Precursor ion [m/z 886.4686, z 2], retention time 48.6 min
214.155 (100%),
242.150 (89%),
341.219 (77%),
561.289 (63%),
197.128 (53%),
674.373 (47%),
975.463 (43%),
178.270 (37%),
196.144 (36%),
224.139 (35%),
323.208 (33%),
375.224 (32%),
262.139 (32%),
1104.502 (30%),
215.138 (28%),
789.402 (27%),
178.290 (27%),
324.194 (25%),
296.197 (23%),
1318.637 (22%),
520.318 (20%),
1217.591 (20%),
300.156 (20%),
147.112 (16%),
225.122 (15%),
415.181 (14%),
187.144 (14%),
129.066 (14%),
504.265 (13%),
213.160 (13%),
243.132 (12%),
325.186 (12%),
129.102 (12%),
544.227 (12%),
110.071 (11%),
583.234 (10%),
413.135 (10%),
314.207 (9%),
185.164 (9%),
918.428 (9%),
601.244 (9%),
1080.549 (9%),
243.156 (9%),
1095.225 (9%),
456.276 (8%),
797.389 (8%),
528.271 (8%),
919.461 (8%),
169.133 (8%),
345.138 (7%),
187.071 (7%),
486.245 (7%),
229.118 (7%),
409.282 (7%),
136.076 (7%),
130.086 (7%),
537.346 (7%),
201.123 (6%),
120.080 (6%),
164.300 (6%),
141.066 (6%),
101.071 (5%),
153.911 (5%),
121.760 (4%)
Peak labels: 147.112 is y1 +K; 262.139 is y2 +D; 375.224 is y3 +L; 504.265 is y4 +E; 561.289 is y5 +G; 674.373 is y6 +L; 789.402 is y7 +D; 975.463 is y9 +GE; 1104.502 is y10 +E; 1217.591 is y11 +L; 1318.637 is y12 +T; 242.150 is b2 +QL; 341.219 is b3 +V; 129.102 is y1-H2O; 130.086 is y1-NH3; 224.139 is b2-H2O; 225.122 is b2-NH3; 323.208 is b3-H2O; 324.194 is b3-NH3; 1080.549 is b10-H2O; 101.071 is a1; 214.155 is a2; 185.164 is internal-LV-CO; 187.071 is internal-EG; 187.144 is internal-LT-CO; 197.128 is internal-LT-H2O; 201.123 is internal-DL-CO; 213.160 is internal-LV; 215.138 is internal-LT; 229.118 is internal-DL; 243.132 is internal-LE; 296.197 is internal-VLT-H2O; 300.156 is internal-LEG; 314.207 is internal-VLT; 415.181 is internal-GEDL
Peptide: QLVLTLEGEDLGELDK
P(correct): 0.99
Alternatives: n/a
Mods: none
Formula: C77H130N18O29
Calculated monoisotopic mass: 1770.9251 Da
Mass error: -1.4 ppm
Source protein: Calsyntenin-1 (CLSTN1, O94985)
Position in protein: 585-600
Species: Homo sapiens
Observed mass: 1770.923 Da
Peptide ends: one end was not made by the enzyme

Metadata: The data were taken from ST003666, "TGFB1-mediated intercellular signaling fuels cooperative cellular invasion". Material from Homo sapiens was analysed. Experimental condition: material: conditioned medium; strain: leader subpopulation. The digestion used trypsin. Which instrument and fragmentation? Thermo Orbitrap Fusion Lumos Tribrid and HCD.